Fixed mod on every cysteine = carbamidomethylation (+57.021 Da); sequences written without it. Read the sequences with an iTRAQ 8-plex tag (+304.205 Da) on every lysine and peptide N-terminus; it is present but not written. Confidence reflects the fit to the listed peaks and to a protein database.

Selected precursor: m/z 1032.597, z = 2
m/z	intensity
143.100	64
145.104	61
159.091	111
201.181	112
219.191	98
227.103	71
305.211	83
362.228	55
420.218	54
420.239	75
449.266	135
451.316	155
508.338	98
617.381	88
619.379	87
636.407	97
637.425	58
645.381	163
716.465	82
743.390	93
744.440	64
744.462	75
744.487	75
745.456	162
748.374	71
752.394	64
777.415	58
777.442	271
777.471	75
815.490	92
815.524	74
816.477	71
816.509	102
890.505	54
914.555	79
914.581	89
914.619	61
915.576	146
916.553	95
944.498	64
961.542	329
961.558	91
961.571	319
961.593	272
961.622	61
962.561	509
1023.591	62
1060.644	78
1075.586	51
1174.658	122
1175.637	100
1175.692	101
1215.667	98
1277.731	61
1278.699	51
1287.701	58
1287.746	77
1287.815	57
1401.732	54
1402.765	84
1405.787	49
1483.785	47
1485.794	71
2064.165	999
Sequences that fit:
- DNVDTLIVIPNDK (0.90)
Calculated monoisotopic mass: 2063.1724 Da | Intensity explained: 27% | Cleavages seen: 6 of 12 | Measured neutral mass: 2063.179 Da | Order taken from the database: N2-D4, T5-I7, P10-D12
Ions assigned: precursor (2064.165), y4 (777.442), y1 (451.316), b8 (1174.658), tag ion (305.211), b9 (1287.746), b1 (420.239), b4 (748.374), b6-18 (944.498), precursor-18^2+ (1023.591), b7 (1075.586)

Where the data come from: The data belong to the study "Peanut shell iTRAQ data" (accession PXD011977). Origin (species): Arachis hypogaea. Conditions of this sample: run type: fraction series; material: shell; extract: high-pH reversed-phase peptide fraction; itraq channels: mixed treatment conditions. The protein sample was treated with trypsin for digestion. What were the spectra measured on? TripleTOF 5600.